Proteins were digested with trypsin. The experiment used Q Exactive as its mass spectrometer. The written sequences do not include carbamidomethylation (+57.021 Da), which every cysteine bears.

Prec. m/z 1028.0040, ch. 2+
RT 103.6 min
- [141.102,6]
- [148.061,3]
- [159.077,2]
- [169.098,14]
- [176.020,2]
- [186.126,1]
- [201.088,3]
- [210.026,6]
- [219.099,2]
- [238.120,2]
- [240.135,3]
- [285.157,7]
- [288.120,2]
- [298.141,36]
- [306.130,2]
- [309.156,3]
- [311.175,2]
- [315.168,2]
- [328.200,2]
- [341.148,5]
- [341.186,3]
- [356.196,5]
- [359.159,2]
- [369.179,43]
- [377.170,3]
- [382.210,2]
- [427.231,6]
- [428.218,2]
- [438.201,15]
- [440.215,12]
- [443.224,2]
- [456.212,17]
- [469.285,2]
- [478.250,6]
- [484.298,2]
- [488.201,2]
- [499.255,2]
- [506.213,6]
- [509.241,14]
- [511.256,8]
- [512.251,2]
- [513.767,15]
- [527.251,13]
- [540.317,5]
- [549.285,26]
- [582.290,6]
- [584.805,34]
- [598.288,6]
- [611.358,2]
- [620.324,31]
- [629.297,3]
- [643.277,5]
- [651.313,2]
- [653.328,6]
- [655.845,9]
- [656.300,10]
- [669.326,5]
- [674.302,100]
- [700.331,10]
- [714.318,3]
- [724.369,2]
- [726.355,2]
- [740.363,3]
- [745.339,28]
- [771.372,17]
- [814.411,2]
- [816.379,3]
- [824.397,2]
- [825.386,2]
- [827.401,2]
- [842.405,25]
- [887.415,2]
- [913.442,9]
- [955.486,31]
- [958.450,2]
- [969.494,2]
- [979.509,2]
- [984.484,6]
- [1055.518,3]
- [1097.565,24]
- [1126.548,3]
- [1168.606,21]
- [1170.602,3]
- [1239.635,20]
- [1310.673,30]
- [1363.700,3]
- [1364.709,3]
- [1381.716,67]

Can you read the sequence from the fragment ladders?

The precursor ion at m/z 1028.0040 carries charge 2+, so its neutral mass is 2053.993 Da.

y series | from C-terminus | start H2O + H+ (19.018):
y1 148.061: +129.043 = E
y2 219.099: +71.038 = A
y3 306.130: +87.031 = S
y4 377.170: +71.040 = A
y5 506.213: +129.043 = E
y7 674.302: +168.089 = a mass that would fit A + P
y8 745.339: +71.037 = A
y9 816.379: +71.040 = A
y10 887.415: +71.036 = A
y11 958.450: +71.035 = A
From the final y ion to the full peptide (MH+): 1096.55 = an unresolved gap

b series | from N-terminus | start H+ (1.007):
b ion 328.200: +327.193 = an unresolved gap
b ion 443.224: +115.024 = D
b ion 629.297: +186.073 = a mass that would fit W, or A + D, or E + G
b ion 700.331: +71.034 = A
b ion 771.372: +71.041 = A
b ion 842.405: +71.033 = A
b ion 955.486: +113.081 = L/I
b ion 1097.565: +142.079 = tentatively A + A
b ion 1168.606: +71.041 = A
b ion 1239.635: +71.029 = A
b ion 1310.673: +71.038 = A
b ion 1381.716: +71.043 = A

These steps get as far as [327.193]D[186.073]AAAL[142.079]AAAA[168.089]EASAE, leaving the gaps open. I and L are not distinguished.

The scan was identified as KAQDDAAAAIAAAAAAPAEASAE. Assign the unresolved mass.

KAQ weighs 327.191, for the gap of 327.193.
DA weighs 186.064, for the gap of 186.073.
AA weighs 142.074, for the gap of 142.079.
PA weighs 168.090, for the gap of 168.089.
Total: 2053.992 Da calculated, 2053.993 Da from the precursor.

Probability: 99%
Explained peaks:
y7: 674.30
b16: 1381.72
int. APAE: 369.18
int. PAE: 298.14
b13^2: 584.81
b14^2: 620.32
b10: 955.49
b15: 1310.67
y8: 745.34
b12^2: 549.29
b9: 842.41
b12: 1097.57
b13: 1168.61
b14: 1239.64
b8: 771.37
int. PAEAS: 456.21
b11^2: 513.77
int. AP: 169.10
int. PAEASA: 527.25
y7-18: 656.30
b7: 700.33
b15^2: 655.85
int. AAAA: 285.16
int. AP-28: 141.10
y5: 506.21
y1: 148.06
b16-18+i: 1364.71
y2-18: 201.09
b16-18: 1363.70
y9: 816.38
int. AAP: 240.14
b6: 629.30
y4: 377.17
b9-17: 825.39
y11: 958.45
y3: 306.13
y2: 219.10
b4: 443.22
b9-18: 824.40
int. AS: 159.08
y10: 887.42
y4-18: 359.16
a9: 814.41
y3-18: 288.12
b3: 328.20
y5-18: 488.20
b3-17: 311.18